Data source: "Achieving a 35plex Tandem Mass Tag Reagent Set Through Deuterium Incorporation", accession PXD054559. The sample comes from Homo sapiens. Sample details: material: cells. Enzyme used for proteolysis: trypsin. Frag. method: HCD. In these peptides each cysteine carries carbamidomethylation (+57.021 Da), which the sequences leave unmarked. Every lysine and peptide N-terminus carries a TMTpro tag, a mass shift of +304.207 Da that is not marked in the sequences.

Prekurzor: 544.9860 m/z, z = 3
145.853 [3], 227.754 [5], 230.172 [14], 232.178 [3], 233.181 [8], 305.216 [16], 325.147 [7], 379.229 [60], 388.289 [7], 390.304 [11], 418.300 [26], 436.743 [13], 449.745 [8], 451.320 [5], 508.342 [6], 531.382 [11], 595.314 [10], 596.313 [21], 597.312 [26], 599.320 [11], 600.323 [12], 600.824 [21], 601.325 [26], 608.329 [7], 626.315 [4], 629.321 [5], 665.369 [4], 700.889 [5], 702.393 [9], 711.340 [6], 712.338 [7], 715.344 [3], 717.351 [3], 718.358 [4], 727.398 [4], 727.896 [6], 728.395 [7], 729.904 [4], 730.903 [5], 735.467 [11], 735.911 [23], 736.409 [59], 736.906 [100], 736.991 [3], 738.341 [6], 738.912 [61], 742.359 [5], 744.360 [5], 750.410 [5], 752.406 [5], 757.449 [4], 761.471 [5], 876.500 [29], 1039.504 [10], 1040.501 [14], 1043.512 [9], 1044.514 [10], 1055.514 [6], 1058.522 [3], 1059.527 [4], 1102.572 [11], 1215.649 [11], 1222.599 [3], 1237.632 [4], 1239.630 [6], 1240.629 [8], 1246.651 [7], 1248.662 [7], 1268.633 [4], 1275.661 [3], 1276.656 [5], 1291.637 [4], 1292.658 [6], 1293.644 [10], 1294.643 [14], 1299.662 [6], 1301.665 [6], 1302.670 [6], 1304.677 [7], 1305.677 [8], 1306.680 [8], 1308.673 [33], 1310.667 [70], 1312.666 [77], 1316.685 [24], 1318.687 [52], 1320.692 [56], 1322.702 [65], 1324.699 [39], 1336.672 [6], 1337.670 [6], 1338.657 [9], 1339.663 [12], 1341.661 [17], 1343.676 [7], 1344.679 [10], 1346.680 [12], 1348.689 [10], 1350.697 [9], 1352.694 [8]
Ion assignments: none made
Ranked matches: unknown